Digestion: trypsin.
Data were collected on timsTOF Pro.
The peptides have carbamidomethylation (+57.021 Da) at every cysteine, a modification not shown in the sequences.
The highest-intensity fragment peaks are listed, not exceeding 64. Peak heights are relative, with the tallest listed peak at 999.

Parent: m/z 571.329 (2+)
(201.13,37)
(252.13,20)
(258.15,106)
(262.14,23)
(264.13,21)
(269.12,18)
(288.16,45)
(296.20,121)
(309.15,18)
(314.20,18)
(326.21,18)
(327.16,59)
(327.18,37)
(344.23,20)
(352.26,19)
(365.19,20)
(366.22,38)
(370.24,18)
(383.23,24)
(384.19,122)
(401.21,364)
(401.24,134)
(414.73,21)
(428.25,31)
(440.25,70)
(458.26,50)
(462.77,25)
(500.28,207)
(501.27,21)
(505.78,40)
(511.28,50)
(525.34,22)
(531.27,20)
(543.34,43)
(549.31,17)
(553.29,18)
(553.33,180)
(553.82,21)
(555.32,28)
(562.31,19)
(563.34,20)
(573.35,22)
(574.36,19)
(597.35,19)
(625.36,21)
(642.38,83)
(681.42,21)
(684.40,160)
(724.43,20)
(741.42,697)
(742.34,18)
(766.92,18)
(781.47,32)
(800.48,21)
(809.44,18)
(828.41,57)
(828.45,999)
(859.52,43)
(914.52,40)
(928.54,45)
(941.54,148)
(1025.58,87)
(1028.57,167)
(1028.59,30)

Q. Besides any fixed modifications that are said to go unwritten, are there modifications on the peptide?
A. The answer is no.

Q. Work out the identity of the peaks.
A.
828.45  y8
741.42  y7
401.21  y3
500.28  y4
553.33  b6-H2O
1028.57  y10
684.40  y6
941.54  y9
401.24  b4
384.19  y3-NH3
296.20  b3-H2O
642.38  b7
440.25  b5-H2O
458.26  b5
288.16  SLS internal
505.78  y10-H2O++
201.13  b2
383.23  b4-H2O
414.73  y8++

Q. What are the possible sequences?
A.
1) LSLSGIAVPER	very high

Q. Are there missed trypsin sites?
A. No missed sites.

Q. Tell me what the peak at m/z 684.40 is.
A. The peak at m/z 684.40 is assigned to y6, which represents the last 6 residues (IAVPER), charge 1+.

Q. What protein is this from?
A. Phosphatidylglycerol--prolipoprotein diacylglyceryl transferase (lgt, B2UR45), residues 201 to 211.

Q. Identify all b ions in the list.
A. b2, b4, b5 and b7.